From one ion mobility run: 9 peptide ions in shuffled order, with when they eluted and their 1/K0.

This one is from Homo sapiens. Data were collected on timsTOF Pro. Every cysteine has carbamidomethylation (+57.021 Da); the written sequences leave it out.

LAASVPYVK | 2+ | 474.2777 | 43.3 min | 0.827
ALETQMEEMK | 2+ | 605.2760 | 38.4 min | 0.930
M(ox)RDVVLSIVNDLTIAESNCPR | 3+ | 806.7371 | 86.6 min | 0.928
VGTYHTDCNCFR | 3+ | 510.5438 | 26.7 min | 0.777
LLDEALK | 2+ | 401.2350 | 39.4 min | 0.772
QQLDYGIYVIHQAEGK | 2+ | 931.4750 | 60.0 min | 1.201
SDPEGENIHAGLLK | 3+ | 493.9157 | 38.1 min | 0.770
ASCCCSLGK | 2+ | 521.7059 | 12.0 min | 0.836
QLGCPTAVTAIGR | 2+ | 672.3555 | 46.5 min | 0.963